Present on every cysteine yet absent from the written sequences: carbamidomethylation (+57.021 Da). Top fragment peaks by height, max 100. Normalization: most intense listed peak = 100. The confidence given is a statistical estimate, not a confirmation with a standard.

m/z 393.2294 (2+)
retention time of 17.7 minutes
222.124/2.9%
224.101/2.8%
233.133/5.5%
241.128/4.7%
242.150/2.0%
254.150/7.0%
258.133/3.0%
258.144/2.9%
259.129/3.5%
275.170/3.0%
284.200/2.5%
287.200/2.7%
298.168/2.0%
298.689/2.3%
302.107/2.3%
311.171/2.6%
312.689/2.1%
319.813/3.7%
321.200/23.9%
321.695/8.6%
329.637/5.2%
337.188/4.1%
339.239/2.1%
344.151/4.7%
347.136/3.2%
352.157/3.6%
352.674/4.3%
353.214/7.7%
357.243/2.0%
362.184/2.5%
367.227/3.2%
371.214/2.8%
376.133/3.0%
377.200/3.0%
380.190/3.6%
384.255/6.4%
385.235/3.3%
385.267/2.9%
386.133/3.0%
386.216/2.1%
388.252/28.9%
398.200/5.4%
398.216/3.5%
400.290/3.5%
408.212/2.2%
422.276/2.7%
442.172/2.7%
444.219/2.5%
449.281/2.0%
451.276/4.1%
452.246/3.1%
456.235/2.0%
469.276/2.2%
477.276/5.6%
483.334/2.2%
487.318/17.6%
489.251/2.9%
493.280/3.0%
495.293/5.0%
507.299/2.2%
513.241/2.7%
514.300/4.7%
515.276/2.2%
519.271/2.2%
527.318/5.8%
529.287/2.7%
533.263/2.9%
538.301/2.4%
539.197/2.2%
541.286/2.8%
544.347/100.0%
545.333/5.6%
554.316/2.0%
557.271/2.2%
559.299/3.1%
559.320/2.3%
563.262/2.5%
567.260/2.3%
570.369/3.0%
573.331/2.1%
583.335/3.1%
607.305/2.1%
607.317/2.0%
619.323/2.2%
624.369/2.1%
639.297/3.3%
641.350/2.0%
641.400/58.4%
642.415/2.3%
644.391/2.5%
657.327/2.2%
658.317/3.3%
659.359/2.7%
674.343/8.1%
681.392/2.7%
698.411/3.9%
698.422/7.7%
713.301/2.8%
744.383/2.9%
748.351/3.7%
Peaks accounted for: 224.101 (b3-H2O); 242.150 (internal-IQ); 254.150 (internal-PGV); 258.144 (y2-NH3); 275.170 (y2); 311.171 (internal-GPGV); 312.689 (y6-NH3²⁺); 321.200 (y6²⁺); 380.190 (b5-H2O); 388.252 (y3); 398.200 (b5); 487.318 (y4); 493.280 (b6-H2O); 495.293 (internal-PGVIQ); 527.318 (y5-NH3); 544.347 (y5); 624.369 (y6-NH3); 641.400 (y6); 681.392 (y7-NH3); 698.422 (y7)
First choice: SGPGVIQK (99%)
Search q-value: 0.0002
Protein match: NAD-dependent malic enzyme (NEF87_004180, A0ABY6HWL1)
Location: 285-292
Taxon: Candidatus Lokiarchaeum
Order taken from the database: Q7-K8

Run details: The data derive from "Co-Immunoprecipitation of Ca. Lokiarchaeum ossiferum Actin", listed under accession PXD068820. Taxonomy: Candidatus Lokiarchaeum ossiferum. Experimental condition: material: formaldehyde-crosslinked cell lysate; treatment: anti-Lokiactin antibody pull-down; extract: immunoprecipitation, on-bead digest. The peptides result from digestion with trypsin. Source instrument: timsTOF HT.